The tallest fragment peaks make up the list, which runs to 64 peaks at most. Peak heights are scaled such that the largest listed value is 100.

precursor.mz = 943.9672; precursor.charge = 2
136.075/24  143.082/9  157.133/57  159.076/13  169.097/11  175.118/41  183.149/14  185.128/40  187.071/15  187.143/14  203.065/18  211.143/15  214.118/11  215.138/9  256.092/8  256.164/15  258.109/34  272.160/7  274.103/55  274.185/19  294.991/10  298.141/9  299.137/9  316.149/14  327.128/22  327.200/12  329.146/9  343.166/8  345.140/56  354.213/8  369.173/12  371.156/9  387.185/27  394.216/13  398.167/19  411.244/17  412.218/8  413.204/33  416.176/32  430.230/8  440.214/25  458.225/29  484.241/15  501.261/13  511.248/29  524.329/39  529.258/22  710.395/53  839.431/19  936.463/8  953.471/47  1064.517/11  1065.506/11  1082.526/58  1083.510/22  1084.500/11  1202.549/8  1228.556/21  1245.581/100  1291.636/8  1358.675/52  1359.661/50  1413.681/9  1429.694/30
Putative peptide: ALSDAALYENEGELHVR, almost certain
Modified residues: none | Calculated mass: 1885.9170 Da | Precursor error: +1.5 ppm | Matched intensity: 73% | Bond coverage: 14 of 16 | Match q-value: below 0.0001 | Species: Proteus mirabilis | Neutral mass: 1885.920 Da | Order not fixed by the main ion series: A1-L2, G12-E13
Peak assignments:
136.075/24[Imm-Y]  143.082/9[internal AA]  157.133/57[a2]  159.076/13[internal DA-CO]  169.097/11[unknown]  175.118/41[y1]  183.149/14[unknown]  185.128/40[b2]  187.071/15[internal DA]  187.143/14[unknown]  203.065/18[internal SD]  211.143/15[unknown]  214.118/11[unknown]  215.138/9[unknown]  256.092/8[internal SDA-H2O]  256.164/15[internal AAL]  258.109/34[internal DAA]  272.160/7[b3]  274.103/55[internal SDA]  274.185/19[y2]  294.991/10[unknown]  298.141/9[internal LSD-H2O]  299.137/9[unknown]  316.149/14[internal LSD]  327.128/22[unknown]  327.200/12[unknown]  329.146/9[unknown]  343.166/8[unknown]  345.140/56[internal SDAA]  354.213/8[unknown]  369.173/12[b4-H2O]  371.156/9[unknown]  387.185/27[b4]  394.216/13[y3-NH3]  398.167/19[unknown]  411.244/17[y3]  412.218/8[unknown]  413.204/33[unknown]  416.176/32[unknown]  430.230/8[a5]  440.214/25[b5-H2O]  458.225/29[b5]  484.241/15[unknown]  501.261/13[unknown]  511.248/29[b6-H2O]  524.329/39[y4]  529.258/22[b6]  710.395/53[y6]  839.431/19[y7]  936.463/8[y8-NH3]  953.471/47[y8]  1064.517/11[y9-H2O]  1065.506/11[y9-NH3]  1082.526/58[y9]  1083.510/22[unknown]  1084.500/11[unknown]  1202.549/8[unknown]  1228.556/21[y10-NH3]  1245.581/100[y10]  1291.636/8[unknown]  1358.675/52[y11]  1359.661/50[unknown]  1413.681/9[unknown]  1429.694/30[y12]

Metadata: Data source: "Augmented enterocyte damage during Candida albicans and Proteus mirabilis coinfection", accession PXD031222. The study covers Candida albicans and Proteus mirabilis HI4320. Conditions of this sample: strain: HI4320; medium: KBM cell culture medium; treatment: none (unconditioned medium); time: 5 h. The digest was prepared with trypsin. Instrument for these spectra: Q Exactive HF.